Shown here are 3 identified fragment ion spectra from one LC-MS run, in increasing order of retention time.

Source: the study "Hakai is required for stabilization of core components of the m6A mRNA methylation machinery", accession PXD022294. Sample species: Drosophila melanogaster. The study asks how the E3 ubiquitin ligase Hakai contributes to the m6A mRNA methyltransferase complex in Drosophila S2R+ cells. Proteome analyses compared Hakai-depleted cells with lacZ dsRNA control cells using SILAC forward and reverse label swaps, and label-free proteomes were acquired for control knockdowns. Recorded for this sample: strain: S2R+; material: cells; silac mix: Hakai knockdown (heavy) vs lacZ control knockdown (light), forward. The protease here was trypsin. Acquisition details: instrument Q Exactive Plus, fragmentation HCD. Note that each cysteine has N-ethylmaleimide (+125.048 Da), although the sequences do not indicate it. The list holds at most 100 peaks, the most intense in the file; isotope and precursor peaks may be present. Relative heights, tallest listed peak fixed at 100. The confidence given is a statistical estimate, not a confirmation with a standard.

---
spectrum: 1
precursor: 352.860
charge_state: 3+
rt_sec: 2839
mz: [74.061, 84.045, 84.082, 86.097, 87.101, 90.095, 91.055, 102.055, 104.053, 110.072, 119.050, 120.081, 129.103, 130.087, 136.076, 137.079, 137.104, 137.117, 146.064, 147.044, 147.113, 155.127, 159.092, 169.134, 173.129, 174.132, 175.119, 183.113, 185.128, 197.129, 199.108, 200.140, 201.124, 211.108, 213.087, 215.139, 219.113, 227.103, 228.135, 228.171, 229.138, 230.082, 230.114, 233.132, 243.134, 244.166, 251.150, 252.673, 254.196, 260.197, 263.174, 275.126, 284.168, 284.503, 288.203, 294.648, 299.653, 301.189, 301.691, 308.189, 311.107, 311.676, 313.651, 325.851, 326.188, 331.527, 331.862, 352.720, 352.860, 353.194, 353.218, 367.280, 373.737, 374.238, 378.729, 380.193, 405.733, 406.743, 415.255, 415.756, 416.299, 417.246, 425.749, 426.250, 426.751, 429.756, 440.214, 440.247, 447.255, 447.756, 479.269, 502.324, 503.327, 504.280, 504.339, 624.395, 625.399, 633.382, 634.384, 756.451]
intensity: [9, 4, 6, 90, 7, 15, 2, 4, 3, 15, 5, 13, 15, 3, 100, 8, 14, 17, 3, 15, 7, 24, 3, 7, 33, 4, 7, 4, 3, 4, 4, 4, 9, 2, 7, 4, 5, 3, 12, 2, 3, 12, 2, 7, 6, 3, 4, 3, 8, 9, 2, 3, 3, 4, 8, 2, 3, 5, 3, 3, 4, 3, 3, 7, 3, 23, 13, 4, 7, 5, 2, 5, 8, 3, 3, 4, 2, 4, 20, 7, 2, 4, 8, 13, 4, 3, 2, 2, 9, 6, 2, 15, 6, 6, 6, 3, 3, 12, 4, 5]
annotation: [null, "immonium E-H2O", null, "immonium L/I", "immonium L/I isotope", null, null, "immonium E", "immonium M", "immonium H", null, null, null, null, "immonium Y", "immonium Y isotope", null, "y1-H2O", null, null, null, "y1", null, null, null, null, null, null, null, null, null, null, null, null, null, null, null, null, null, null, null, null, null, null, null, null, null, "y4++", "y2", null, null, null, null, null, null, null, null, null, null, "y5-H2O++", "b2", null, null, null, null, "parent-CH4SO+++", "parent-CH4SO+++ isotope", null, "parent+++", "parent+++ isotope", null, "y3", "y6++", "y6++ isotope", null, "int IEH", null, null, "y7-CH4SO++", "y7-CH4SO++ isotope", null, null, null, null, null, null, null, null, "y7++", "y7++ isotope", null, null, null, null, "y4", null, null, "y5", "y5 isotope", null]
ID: YM[+15.9949]IEHLVK[+8.0142] - 0.90
Bonds covered: 7 of 7 | Protein's organism: Drosophila melanogaster

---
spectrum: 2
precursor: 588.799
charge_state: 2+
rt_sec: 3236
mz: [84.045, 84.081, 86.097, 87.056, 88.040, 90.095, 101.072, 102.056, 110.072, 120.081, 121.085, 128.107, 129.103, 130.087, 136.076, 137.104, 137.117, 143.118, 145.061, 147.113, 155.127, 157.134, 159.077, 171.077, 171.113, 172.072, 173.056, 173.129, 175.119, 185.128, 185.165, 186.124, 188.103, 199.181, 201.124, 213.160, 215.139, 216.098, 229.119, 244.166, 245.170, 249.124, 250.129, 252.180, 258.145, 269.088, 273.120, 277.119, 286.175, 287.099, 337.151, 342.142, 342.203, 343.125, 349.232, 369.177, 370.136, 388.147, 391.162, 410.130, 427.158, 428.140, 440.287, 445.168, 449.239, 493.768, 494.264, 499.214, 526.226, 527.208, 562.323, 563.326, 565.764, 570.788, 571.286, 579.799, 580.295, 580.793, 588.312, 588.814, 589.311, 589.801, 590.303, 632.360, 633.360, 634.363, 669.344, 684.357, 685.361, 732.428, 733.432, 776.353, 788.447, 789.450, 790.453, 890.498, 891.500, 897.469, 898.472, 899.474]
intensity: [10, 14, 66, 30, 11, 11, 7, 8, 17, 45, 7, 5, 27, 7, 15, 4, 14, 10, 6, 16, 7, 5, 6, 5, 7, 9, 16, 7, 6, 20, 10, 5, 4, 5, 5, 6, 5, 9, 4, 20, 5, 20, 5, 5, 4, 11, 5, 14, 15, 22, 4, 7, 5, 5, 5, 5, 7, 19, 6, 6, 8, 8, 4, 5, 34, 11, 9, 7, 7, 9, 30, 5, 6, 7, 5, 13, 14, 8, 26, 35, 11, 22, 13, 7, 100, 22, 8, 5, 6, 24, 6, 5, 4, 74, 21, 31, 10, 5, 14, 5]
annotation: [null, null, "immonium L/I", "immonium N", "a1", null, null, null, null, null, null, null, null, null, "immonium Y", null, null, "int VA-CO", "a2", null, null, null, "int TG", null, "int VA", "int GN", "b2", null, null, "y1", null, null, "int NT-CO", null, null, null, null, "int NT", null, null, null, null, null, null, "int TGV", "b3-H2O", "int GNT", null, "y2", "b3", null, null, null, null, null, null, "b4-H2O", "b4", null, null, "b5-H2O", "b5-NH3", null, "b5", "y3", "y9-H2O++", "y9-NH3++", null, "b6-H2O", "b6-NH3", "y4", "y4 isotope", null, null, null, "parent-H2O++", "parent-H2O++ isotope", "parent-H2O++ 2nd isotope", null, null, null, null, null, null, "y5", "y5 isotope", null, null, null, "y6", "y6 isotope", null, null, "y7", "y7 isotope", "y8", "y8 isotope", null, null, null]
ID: DGNTGVALYTR[+10.0083] - 0.99
Bonds covered: 9 of 10 | Protein's organism: Drosophila melanogaster

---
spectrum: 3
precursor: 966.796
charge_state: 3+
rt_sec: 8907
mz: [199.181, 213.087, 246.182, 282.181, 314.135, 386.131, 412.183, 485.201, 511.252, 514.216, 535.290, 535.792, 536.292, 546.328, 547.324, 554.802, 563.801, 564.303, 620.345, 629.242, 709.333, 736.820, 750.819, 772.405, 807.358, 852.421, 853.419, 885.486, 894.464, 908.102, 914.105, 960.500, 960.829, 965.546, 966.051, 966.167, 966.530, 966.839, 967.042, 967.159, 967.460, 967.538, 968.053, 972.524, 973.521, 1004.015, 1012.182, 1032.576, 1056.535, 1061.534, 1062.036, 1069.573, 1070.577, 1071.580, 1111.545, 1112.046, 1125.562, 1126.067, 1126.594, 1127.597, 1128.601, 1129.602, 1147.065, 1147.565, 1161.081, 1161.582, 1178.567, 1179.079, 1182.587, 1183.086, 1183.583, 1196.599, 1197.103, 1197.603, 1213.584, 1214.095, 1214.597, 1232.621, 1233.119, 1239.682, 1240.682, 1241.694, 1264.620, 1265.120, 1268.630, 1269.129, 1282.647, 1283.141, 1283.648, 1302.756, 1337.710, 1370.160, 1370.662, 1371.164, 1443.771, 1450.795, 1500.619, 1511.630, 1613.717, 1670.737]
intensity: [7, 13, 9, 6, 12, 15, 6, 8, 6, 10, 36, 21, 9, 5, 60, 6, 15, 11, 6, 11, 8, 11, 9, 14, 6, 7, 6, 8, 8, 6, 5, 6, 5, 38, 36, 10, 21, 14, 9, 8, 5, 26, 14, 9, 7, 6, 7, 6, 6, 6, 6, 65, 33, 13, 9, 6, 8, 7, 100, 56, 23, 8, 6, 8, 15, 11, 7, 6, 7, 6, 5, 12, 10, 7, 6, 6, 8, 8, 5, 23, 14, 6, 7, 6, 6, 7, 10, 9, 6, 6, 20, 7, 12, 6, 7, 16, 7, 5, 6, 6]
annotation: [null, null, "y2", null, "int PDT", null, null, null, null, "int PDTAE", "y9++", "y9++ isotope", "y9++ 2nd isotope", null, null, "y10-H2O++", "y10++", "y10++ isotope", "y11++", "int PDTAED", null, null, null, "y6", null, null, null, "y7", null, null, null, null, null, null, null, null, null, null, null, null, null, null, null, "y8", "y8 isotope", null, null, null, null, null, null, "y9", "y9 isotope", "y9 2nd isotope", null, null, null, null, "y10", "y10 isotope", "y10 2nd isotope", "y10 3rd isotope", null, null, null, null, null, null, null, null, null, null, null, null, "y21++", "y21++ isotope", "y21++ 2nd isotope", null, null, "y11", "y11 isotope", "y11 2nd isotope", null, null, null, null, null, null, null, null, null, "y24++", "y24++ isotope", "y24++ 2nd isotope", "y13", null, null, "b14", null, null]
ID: SAPDTAEDYKNDFGFLGPSLCQAVVK selected as M+1 - 0.99
Bonds covered: 11 of 25 | Protein's organism: Drosophila melanogaster